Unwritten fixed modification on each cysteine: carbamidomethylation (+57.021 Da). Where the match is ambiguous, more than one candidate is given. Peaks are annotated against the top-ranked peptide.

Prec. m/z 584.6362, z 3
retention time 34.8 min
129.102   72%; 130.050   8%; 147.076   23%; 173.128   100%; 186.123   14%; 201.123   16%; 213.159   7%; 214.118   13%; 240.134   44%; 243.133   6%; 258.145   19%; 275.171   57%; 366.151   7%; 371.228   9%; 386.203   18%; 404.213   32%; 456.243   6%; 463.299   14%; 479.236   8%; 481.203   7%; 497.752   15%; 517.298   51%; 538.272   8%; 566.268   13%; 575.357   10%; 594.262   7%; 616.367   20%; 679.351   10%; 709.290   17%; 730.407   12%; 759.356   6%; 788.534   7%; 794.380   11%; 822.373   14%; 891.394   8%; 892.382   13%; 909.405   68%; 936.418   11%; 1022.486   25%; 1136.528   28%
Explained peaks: 130.050 = y1-NH3 | 147.076 = y1 | 173.128 = a2 | 186.123 = internal NV-CO | 201.123 = b2 | 213.159 = internal VL | 214.118 = internal NV | 243.133 = internal LE | 258.145 = y2-NH3 | 275.171 = y2 | 366.151 = internal NNH | 371.228 = internal LEK | 386.203 = y3-H2O | 404.213 = y3 | 456.243 = internal NVLE | 479.236 = internal LNNH | 481.203 = internal HLDD | 517.298 = y4 | 538.272 = a5 | 566.268 = b5 | 616.367 = y5 | 679.351 = b6 | 730.407 = y6 | 794.380 = b7 | 891.394 = b8-H2O | 892.382 = b8-NH3 | 909.405 = b8 | 1022.486 = b9 | 1136.528 = b10
Call: SLNNHLDDLNVLEKQ
Reliability: very high, 99%
Mods: none
Chemical formula: C74H122N22O27
Precursor mass error: +1.0 ppm
Share of listed intensity explained: 74%
Bond coverage: 11 of 14
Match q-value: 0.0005
Observed mass: 1750.887 Da

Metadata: Proteins were subjected to digestion with trypsin. MS/MS acquired on Orbitrap Fusion.